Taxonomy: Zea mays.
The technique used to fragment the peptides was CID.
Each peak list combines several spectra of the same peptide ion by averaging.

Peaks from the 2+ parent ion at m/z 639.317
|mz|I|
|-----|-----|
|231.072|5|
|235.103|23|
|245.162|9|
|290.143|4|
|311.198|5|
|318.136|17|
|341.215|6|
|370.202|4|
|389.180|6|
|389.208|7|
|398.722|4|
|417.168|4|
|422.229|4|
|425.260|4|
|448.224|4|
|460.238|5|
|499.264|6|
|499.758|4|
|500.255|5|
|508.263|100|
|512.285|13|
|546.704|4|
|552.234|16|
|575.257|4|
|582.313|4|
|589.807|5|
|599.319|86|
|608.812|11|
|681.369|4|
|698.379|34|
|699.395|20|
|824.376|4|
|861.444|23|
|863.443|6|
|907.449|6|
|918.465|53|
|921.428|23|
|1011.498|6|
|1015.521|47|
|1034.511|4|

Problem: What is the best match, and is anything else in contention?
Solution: DFPGYVSSHLR (prob. 99%)

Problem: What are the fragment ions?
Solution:
235.103	a2
318.136	int. PGY
389.180	a4
417.168	b4
422.229	y7-H2O²⁺
425.260	y3
499.264	y9-H2O²⁺
499.758	y9-NH3²⁺
500.255	y9-NH3²⁺ 13C
508.263	y9²⁺
512.285	y4
599.319	y5
681.369	y6-NH3
698.379	y6
699.395	y6 13C
861.444	y7
918.465	y8
1015.521	y9